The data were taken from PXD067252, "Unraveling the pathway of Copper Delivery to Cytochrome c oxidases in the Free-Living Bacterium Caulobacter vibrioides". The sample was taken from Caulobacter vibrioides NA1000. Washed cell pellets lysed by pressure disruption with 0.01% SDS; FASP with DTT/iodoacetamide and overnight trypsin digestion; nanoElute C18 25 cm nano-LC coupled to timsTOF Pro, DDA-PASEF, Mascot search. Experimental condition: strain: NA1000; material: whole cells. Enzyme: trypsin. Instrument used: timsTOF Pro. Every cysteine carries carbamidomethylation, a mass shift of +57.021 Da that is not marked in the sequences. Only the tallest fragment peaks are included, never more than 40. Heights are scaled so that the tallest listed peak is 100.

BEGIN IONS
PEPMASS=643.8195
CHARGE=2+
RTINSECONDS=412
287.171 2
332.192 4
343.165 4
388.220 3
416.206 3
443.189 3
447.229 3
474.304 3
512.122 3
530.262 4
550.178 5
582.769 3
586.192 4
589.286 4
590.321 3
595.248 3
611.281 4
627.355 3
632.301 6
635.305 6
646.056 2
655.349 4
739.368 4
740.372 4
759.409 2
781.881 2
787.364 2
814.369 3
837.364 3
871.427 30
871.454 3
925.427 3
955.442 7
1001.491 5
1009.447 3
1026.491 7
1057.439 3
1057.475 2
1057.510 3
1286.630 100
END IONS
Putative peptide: TKGEPAAANDAKN [very high]
PTMs: none; Matched intensity: 69%; From protein: Sec translocon accessory complex subunit YajC (CCNA_02071, A0A0H3CB17); Protein positions: 91-103; Taxon: Caulobacter vibrioides; Precursor neutral mass: 1285.624 Da; Residues whose order the peaks leave open: T1-K2, P5-A7, A8-D10, K12-N13
Ion assignments: 1286.63: p, 871.43: y9, 955.44: b10, 1026.49: b11, 632.30: y6, 635.31: p-17(2+), 655.35: b7, 343.17: y7-18(2+), 332.19: y3, 1009.45: b11-17, 388.22: a4, 416.21: b4, 287.17: b3, 1057.48: y11